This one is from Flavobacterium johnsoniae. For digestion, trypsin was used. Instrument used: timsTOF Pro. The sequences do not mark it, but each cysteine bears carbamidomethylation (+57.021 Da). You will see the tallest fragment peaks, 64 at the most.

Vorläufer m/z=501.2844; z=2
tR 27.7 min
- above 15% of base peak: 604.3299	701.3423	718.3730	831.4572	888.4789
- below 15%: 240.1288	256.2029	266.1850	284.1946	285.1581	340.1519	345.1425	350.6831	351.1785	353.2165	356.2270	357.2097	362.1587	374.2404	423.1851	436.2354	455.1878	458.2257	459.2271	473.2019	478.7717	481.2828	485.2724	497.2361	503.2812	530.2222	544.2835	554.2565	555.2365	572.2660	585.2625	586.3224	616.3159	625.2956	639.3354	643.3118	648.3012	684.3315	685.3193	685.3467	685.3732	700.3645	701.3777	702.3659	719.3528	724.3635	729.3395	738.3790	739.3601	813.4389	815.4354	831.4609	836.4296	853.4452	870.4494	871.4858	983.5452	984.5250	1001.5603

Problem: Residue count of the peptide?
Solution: 9 amino acid residues.

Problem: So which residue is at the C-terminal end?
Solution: Lysine, K.

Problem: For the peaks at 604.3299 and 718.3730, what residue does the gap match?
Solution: The observed gap, 114.0431, agrees with the residue mass of asparagine (N), 114.0429.

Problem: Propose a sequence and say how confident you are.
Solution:
1) LGINTEQVK [99%]

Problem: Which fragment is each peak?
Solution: 374.2404: y(3) +QVK | 503.2812: y(4) +E | 604.3299: y(5) +T | 718.3730: y(6) +N | 831.4572: y(7) +I | 888.4789: y(8) +G | 284.1946: b(3) +LGI | 356.2270: y(3)-H2O | 357.2097: y(3)-NH3 | 485.2724: y(4)-H2O | 586.3224: y(5)-H2O | 700.3645: y(6)-H2O | 701.3423: y(6)-NH3 | 350.6831: y(6)-H2O²⁺ | 351.1785: y(6)-NH3²⁺ | 813.4389: y(7)-H2O | 266.1850: b(3)-H2O | 738.3790: b(7)-H2O | 739.3601: b(7)-NH3 | 256.2029: a(3) | 1001.5603: parent | 285.1581: GIN internal | 345.1425: NTE internal | 458.2257: INTE internal | 473.2019: NTEQ internal

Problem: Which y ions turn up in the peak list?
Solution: y3, y4, y5, y6, y7 and y8.

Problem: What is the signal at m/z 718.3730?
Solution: m/z 718.3730 is y(6): the last 6 residues (NTEQVK), charge 1+.